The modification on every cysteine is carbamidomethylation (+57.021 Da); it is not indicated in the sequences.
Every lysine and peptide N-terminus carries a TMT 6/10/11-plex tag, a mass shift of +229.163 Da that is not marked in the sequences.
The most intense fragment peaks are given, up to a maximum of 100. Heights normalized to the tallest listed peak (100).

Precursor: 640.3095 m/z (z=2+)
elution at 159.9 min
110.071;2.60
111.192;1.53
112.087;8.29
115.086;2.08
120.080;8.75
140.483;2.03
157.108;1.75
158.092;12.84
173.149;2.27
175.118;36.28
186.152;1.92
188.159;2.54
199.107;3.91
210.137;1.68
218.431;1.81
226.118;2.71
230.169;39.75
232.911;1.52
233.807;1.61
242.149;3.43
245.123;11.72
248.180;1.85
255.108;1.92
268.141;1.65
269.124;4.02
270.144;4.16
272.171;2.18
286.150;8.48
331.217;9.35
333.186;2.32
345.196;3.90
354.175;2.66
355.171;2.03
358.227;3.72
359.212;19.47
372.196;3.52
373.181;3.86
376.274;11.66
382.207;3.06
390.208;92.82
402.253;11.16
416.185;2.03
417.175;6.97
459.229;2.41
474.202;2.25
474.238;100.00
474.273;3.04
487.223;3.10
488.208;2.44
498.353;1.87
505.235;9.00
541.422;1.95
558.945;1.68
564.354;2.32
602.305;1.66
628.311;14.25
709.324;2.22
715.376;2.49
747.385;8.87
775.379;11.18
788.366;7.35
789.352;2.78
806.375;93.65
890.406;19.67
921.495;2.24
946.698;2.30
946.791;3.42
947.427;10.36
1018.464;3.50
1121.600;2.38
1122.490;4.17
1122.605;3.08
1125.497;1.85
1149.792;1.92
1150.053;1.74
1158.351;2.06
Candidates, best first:
- EDPGFDGASR 0.99
Elemental formula: C51[13C]4H83N14[15N]O20
Error: +0.1 ppm
Explained intensity: 79%
Cleavages seen: 9 of 9
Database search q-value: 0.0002
Protein match: Uncharacterized protein (CHLRE_10g424250v5, A8ICC1)
Observed mass: 1278.604 Da
Order not shown by the fragments: none
What each peak is: 112.087 [imm(R-NH3)] | 120.080 [imm(F)] | 157.108 [y1-H2O+] | 158.092 [y1-NH3+] | 175.118 [y1+] | 230.169 [whole tag] | 245.123 [y2-NH3+] | 331.217 [a1+] | 333.186 [y3+] | 359.212 [b1+] | 372.196 [y4-H2O+] | 373.181 [y4-NH3+] | 390.208 [y4+] | 417.175 [internal DPGF] | 474.238 [b2+] | 487.223 [y5-H2O+] | 488.208 [y5-NH3+] | 505.235 [y5+] | 628.311 [b4+] | 709.324 [y7+] | 747.385 [a5+] | 775.379 [b5+] | 788.366 [y8-H2O+] | 789.352 [y8-NH3+] | 806.375 [y8+] | 890.406 [b6+] | 947.427 [b7+] | 1018.464 [b8+]

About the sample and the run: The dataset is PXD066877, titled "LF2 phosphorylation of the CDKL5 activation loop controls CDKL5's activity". Origin (species): Chlamydomonas reinhardtii. Sample conditions: method: TMT 6-plex, Q Exactive Plus. Digestion: trypsin. Tandem mass spectra were obtained by HCD.